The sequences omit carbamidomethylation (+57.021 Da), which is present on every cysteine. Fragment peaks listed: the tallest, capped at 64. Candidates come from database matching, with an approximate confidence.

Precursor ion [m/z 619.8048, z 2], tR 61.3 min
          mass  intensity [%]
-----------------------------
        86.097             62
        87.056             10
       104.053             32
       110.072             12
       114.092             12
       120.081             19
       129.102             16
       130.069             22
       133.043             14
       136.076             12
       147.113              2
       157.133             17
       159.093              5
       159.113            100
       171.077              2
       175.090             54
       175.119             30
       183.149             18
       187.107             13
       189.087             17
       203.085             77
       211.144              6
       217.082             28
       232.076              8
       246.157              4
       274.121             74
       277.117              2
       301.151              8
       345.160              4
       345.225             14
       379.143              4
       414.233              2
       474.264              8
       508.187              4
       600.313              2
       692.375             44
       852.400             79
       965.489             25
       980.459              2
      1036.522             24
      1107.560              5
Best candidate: MAALCAFEVAR
Conf.: secure
PTMs: only the fixed ones
Theoretical neutral mass: 1237.5947 Da
Cleavages seen: 9 of 10
Identified fragments:
86.10	immonium L/I
104.05	immonium M
120.08	immonium F
133.04	immonium C(cam)
175.09	a2
175.12	y1
203.09	b2
232.08	internal CA
246.16	y2
274.12	b3
277.12	internal FE
345.16	internal ALC
345.23	y3
379.14	internal CAF
474.26	y4
508.19	internal CAFE
692.38	y6
852.40	y7
965.49	y8
1036.52	y9
1107.56	y10

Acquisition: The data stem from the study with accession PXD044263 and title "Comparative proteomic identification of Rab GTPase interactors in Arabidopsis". Organism(s): Arabidopsis thaliana. Experimental condition: strain: Col-0; material: roots; treatment: naphthyl acetic acid; dose: 5 µM; time: 3 days after treatment (17 days growth); medium: 0.3x Murashige and Skoog, 1% sucrose, liquid; extract: anti-GFP co-immunoprecipitation of crosslinked microsomes. The digest was prepared with trypsin. The data come from Q Exactive.